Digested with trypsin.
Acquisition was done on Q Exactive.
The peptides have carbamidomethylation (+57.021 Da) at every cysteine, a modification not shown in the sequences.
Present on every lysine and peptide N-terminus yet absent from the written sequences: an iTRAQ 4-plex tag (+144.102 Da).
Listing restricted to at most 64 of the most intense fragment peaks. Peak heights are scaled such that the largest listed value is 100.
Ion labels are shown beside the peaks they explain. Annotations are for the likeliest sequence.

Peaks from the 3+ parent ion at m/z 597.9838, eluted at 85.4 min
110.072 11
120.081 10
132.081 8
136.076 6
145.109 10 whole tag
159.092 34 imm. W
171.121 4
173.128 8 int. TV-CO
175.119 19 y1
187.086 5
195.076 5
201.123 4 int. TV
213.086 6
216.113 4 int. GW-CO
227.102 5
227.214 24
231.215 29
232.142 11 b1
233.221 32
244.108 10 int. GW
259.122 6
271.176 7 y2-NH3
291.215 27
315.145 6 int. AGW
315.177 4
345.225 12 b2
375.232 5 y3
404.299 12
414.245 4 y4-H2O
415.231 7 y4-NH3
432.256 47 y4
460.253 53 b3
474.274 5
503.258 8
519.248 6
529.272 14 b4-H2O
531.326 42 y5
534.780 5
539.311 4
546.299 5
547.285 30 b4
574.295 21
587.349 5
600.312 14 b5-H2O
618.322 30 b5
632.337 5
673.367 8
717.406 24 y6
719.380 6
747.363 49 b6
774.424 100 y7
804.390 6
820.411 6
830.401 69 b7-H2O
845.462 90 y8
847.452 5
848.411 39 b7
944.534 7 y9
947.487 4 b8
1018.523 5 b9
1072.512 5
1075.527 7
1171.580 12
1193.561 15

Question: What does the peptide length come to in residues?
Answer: Its length is 16 residues.

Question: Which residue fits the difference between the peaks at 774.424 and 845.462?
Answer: The gap is 71.038, which matches alanine (A), residue mass 71.037.

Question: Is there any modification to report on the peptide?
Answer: Yes. What should be reported: deamidation on N3.

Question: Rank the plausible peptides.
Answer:
1. SLN[Deamidated]SAETVAGWVGSIR | 0.99

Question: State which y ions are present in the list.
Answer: y1, y3, y4, y5, y6, y7, y8 and y9.

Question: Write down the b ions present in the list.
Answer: b1, b2, b3, b4, b5, b6, b7, b8 and b9.

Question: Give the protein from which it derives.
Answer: Tyrosine--tRNA ligase (tyrS, Q5FAF7), residues 87 to 102.

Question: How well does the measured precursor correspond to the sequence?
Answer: Since the calculated m/z is 597.9834, the error works out to +0.6 ppm.